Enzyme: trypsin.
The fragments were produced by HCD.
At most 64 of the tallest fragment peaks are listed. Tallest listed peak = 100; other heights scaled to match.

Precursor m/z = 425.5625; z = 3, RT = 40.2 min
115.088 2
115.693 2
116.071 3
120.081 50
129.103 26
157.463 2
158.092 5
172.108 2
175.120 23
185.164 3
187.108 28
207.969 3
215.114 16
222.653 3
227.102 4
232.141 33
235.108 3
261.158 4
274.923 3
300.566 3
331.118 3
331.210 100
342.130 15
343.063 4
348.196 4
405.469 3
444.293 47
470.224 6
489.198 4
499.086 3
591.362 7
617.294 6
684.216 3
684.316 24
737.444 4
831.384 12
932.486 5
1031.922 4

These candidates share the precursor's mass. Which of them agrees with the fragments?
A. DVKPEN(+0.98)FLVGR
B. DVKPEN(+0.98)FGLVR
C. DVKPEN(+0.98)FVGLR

Select A (DVKPEN(+0.98)FLVGR). Count of matched b and y ions: 9 for A, 7 for B and 7 for C.

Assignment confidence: secure, 99%
Fragment assignments:
ion	m/z
y1	175.120
y2	232.141
y3	331.210
y4	444.293
y4 2+	222.653
y5	591.362
y8	932.486
b6	684.316
b7	831.384
y1-NH3	158.092
y2-NH3	215.114
a2	187.108
internal PE	227.102
internal FL	261.158
internal PEN(+0.98)	342.130
internal KPEN(+0.98)	470.224
internal PEN(+0.98)F	489.198
Imm-F	120.081